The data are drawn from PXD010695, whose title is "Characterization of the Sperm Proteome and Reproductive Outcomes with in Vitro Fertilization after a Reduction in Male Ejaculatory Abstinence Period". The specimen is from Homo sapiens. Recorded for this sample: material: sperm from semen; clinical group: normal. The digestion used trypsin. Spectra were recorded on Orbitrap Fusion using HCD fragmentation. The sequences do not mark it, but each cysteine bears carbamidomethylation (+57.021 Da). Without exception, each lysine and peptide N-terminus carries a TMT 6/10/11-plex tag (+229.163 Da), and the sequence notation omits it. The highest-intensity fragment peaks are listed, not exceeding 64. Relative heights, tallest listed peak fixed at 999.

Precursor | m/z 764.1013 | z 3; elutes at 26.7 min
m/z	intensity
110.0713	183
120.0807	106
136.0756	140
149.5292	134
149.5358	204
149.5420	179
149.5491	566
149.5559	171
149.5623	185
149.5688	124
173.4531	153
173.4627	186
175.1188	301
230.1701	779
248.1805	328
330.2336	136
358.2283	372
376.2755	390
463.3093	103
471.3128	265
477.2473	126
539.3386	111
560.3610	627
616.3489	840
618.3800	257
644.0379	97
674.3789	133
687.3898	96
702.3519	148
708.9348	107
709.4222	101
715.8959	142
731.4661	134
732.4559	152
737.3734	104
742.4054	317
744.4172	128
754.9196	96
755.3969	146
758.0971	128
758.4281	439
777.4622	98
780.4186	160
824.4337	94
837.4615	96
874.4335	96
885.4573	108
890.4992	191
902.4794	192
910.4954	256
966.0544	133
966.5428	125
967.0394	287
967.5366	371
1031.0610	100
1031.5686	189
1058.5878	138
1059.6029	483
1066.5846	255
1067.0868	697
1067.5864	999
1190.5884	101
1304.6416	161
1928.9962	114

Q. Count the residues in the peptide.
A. The peptide has 15 residues.

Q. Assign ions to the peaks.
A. [(175.1188, "y1 +R"), (737.3734, "y5"), (874.4335, "y6 +H"), (616.3489, "y7^2 +K"), (780.4186, "y11^2"), (910.4954, "y13^2 +FL"), (967.0394, "y14^2 +I"), (358.2283, "b1 +Q"), (471.3128, "b2 +I"), (618.3800, "b3 +F"), (731.4661, "b4 +L"), (1059.6029, "b8"), (708.9348, "b9^2 +K"), (777.4622, "b10^2 +H"), (1058.5878, "b14^2"), (330.2336, "a1"), (758.0971, "parent-H2O^3"), (758.4281, "parent-NH3^3"), (709.4222, "internal VDKH"), (110.0713, "imm. H"), (120.0807, "imm. F"), (230.1701, "whole tag"), (967.5366, "y14^2 iso1")]

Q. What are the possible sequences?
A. QIFLGGVDKHTQFWR (firm)

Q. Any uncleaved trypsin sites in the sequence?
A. 1 skipped, after K9.

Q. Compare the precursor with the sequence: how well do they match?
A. +1.4 ppm, based on a calculated m/z of 764.1002.